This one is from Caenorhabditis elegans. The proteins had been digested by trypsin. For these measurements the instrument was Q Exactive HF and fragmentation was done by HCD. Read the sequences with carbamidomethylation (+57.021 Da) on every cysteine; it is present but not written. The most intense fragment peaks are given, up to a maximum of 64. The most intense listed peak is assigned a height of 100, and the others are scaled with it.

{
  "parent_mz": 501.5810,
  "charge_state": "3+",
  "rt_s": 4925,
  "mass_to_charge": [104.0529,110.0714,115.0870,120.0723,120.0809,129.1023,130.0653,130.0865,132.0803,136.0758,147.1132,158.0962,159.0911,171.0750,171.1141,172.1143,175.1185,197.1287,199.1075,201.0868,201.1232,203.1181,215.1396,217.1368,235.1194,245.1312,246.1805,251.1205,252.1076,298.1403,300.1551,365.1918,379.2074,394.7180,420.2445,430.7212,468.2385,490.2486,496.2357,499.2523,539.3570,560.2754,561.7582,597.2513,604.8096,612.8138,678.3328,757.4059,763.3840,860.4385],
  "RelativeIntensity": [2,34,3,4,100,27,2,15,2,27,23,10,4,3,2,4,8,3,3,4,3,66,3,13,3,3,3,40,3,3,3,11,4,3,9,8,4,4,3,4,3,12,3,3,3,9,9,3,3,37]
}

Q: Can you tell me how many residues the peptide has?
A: Its length is 13 residues.

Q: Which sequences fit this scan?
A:
* FMLNHPEVDSSVK (prob. 0.99)

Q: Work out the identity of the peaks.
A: 104.0529 Imm-M | 110.0714 Imm-H | 120.0809 Imm-F | 129.1023 y1-H2O | 130.0865 y1-NH3 | 147.1132 y1 | 217.1368 int. ML-CO | 235.1194 int. HP | 245.1312 int. ML | 246.1805 y2 | 251.1205 a2 | 252.1076 int. NH | 365.1918 int. LNH | 420.2445 y4 | 430.7212 y8^2+ | 490.2486 y9-H2O^2+ | 496.2357 int. MLNH | 499.2523 y9^2+ | 612.8138 y11^2+ | 678.3328 y12^2+ | 763.3840 y7 | 860.4385 y8

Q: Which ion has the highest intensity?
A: That peak, m/z 120.0809, is Imm-F: the immonium ion of phenylalanine.

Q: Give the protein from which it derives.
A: 26S proteasome non-ATPase regulatory subunit 6 (rpn-7, Q20585), residues 36 to 48.

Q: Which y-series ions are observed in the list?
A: y1, y2, y4, y7, y8, y9, y11 and y12.

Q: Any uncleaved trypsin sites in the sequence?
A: No site was missed.